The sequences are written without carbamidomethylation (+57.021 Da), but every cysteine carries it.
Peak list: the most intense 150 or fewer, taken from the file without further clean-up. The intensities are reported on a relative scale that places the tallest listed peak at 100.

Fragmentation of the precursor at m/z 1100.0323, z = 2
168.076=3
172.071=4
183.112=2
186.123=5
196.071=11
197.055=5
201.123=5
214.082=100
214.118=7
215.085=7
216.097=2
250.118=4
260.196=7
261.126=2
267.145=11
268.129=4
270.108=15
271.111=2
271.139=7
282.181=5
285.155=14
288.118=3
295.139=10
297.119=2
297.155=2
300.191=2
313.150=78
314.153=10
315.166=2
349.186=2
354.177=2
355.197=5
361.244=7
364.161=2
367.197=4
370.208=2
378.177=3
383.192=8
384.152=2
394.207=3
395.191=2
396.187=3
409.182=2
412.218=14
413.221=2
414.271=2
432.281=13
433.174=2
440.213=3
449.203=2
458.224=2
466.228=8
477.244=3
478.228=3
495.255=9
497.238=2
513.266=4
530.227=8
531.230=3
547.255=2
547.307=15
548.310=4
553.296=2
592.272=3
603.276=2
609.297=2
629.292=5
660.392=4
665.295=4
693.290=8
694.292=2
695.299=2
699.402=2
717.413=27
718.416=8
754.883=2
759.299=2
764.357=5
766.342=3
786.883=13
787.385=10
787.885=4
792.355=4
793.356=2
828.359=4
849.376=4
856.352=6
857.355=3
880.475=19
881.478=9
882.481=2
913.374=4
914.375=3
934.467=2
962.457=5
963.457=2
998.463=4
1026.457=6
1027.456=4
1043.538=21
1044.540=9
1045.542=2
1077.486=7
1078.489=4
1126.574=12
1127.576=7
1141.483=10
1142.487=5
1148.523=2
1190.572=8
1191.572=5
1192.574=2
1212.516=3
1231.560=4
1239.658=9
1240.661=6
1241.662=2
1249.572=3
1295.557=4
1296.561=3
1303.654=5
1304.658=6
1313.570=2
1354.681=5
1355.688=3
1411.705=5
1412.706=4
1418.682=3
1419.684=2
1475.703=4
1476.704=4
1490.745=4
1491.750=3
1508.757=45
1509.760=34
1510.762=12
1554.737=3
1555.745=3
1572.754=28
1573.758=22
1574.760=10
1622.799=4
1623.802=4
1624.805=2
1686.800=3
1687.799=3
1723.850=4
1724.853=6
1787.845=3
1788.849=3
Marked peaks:
260.196,y2 +IK
361.244,y3 +T
432.281,y4 +A
547.307,y5 +D
660.392,y6 +I
717.413,y7 +G
880.475,y8 +Y
1043.538,y9 +Y
1190.572,y10 +M(+15.99)
1303.654,y11 +L
1418.682,y12 +D
1475.703,y13 +G
1572.754,y14 +P
786.883,y14++
1686.800,y15 +N
1787.845,y16 +T
214.082,b2 +(+42.01)-GN
313.150,b3 +V
412.218,b4 +V
513.266,b5 +T
414.271,y4-H2O
699.402,y7-H2O
1126.574,y10-CH4SO
1239.658,y11-CH4SO
1354.681,y12-CH4SO
1411.705,y13-CH4SO
1508.757,y14-CH4SO
1554.737,y14-H2O
754.883,y14-CH4SO++
1622.799,y15-CH4SO
1723.850,y16-CH4SO
196.071,b2-H2O
197.055,b2-NH3
295.139,b3-H2O
394.207,b4-H2O
395.191,b4-NH3
495.255,b5-H2O
609.297,b6-H2O
764.357,b8-NH3
285.155,a3
183.112,int. VT-H2O
186.123,int. NV-CO
201.123,int. VT
214.118,int. NV
216.097,int. TN
261.126,int. LM(+15.99)
270.108,int. PGD
282.181,int. VVT-H2O
288.118,int. DAT
297.155,int. VTN-H2O
300.191,int. VVT
315.166,int. VTN
383.192,int. PGDL
384.152,int. YYG
433.174,int. GDLM(+15.99)
449.203,int. YGID
497.238,int. YYGI
530.227,int. PGDLM(+15.99)
693.290,int. PGDLM(+15.99)Y
215.085,b2 13C
271.111,int. PGD 13C
314.153,b3 13C
413.221,b4 13C
531.230,int. PGDLM(+15.99) 13C
548.310,y5 13C
694.292,int. PGDLM(+15.99)Y 13C
695.299,int. PGDLM(+15.99)Y 13C2
718.416,y7 13C
787.385,y14++ 13C
787.885,y14++ 13C2
881.478,y8 13C
882.481,y8 13C2
1044.540,y9 13C
1045.542,y9 13C2
1127.576,y10-CH4SO 13C
1191.572,y10 13C
1192.574,y10 13C2
1240.661,y11-CH4SO 13C
1241.662,y11-CH4SO 13C2
1304.658,y11 13C
1355.688,y12-CH4SO 13C
1412.706,y13-CH4SO 13C
1419.684,y12 13C
1476.704,y13 13C
1509.760,y14-CH4SO 13C
1510.762,y14-CH4SO 13C2
1555.745,y14-H2O 13C
1573.758,y14 13C
1574.760,y14 13C2
1623.802,y15-CH4SO 13C
1624.805,y15-CH4SO 13C2
1687.799,y15 13C
1724.853,y16-CH4SO 13C
1788.849,y16 13C
Proposed peptides:
#1 (+42.01)-GNVVTNPGDLM(+15.99)YYGIDATIK: 85%
PTMs: acetylation on the N-terminus and oxidation on M11 | Molecular formula: C97H151N23O33S | Calculated monoisotopic mass: 2198.0565 Da | Intensity explained: 80% | Residues whose order the peaks leave open: G1-N2, I19-K20

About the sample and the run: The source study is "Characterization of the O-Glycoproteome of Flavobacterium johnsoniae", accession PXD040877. This sample is of Flavobacterium johnsoniae UW101 origin. Experimental condition: strain: UW101; extract: SDS-PAGE gel bands, trypsin digest. The protein sample was treated with trypsin for digestion. Spectra were acquired on Orbitrap Fusion Lumos.